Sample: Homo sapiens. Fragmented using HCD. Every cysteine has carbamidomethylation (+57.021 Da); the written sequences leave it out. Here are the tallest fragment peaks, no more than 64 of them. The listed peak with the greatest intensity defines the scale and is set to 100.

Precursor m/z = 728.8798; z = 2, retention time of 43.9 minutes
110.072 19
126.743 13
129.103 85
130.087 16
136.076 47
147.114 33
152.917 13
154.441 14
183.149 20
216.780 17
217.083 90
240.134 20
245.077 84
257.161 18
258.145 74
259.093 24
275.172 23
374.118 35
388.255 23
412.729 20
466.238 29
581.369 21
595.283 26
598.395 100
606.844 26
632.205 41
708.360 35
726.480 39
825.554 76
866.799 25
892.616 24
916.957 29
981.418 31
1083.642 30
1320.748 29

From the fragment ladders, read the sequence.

The neutral mass is 1455.745 Da for the 2+ precursor at m/z 728.8798.

y ladder as read from the C-terminus, with water plus a proton (19.018) as the base:
y1 147.114: +128.096 = K
y2 275.172: +128.058 = Q
y3 388.255: +113.083 = L/I
y5 598.395: +210.140 = a gap (could be L/I + P, in either order)
y6 726.480: +128.085 = K
y7 825.554: +99.074 = V
y9 1083.642: +258.088 = a mass that would fit E + E
Beyond the last y ion, up to the whole peptide (MH+): 373.11 = unidentified residues

b ions in order from the N-terminus, measured from a proton (1.007):
b2 245.077: +244.070 = a gap (could be D + E, or M(+15.99) + P, in either order)
b3 374.118: +129.041 = E
b5 632.205: +258.087 = a mass that would fit E + E

Result: [244.070]E[258.087]VK[210.140]LQK, incomplete where a mass is shown. L is written for L/I.

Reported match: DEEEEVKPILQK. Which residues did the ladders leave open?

DE weighs 244.070, for the gap of 244.070.
EE weighs 258.085, for the gap of 258.087.
PI weighs 210.137, for the gap of 210.140.
Peptide mass: 1455.746 Da (calculated).

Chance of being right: 0.99
Ion assignments: 129.103 (y1-H2O); 130.087 (y1-NH3); 147.114 (y1); 217.083 (a2); 245.077 (b2); 257.161 (y2-H2O); 258.145 (y2-NH3); 259.093 (int EE); 275.172 (y2); 374.118 (b3); 388.255 (y3); 581.369 (y5-NH3); 598.395 (y5); 606.844 (y10^2); 632.205 (b5); 726.480 (y6); 825.554 (y7); 1083.642 (y9)